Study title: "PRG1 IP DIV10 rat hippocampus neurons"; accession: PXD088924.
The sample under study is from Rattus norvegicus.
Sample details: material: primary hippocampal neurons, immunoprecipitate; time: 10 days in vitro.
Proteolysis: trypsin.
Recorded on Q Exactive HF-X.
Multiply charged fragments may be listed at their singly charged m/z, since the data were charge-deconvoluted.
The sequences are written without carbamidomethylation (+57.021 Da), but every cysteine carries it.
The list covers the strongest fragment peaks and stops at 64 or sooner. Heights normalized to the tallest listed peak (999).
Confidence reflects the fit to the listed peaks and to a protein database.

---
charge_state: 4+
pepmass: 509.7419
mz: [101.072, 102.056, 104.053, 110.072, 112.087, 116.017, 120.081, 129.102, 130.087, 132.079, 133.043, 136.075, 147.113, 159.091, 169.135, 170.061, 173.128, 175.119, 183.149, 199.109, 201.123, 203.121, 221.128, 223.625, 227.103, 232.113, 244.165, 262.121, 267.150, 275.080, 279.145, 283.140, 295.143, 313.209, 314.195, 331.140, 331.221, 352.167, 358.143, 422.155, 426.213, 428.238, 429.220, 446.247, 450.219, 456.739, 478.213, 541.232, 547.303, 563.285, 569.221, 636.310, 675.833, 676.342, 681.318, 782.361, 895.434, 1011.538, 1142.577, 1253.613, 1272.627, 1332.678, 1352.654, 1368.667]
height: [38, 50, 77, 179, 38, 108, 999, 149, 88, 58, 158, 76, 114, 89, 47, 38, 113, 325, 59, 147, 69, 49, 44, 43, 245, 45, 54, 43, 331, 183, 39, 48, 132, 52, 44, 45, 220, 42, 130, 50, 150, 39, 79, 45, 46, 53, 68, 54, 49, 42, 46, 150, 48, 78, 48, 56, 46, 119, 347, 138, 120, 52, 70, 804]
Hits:
1. FFGGCVPEMVLTHDDRR	confident
Precursor error: -0.9 ppm; Bond coverage: 11 of 16; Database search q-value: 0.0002; From protein: Methionine--tRNA ligase, cytoplasmic (Mars1, D3Z941); Organism: Rattus norvegicus; Measured neutral mass: 2034.938 Da
Fragment annotation: 175.119 [y1 +R], 331.221 [y2 +R], 446.247 [y3 +D], 223.625 [y3 2+], 456.739 [y7 2+], 1011.538 [y8 +V], 1142.577 [y9 +M], 636.310 [y10 2+ +E], 1368.667 [y11 +P], 295.143 [b2 +FF], 352.167 [b3 +G], 569.221 [b5 +GC], 313.209 [y2-H2O], 314.195 [y2-NH3], 428.238 [y3-H2O], 429.220 [y3-NH3], 681.318 [y5-NH3], 782.361 [y6-NH3], 895.434 [y7-NH3], 563.285 [y9-NH3 2+], 1253.613 [y10-H2O], 675.833 [y11-H2O 2+], 267.150 [a2], 199.109 [int(PE-CO)], 227.103 [int(PE)], 262.121 [int(FGG)], 275.080 [int(GGC)], 358.143 [int(PEM)], 102.056 [immonium E], 104.053 [immonium M], 110.072 [immonium H], 112.087 [immonium R-NH3], 120.081 [immonium F], 133.043 [immonium C(cam)]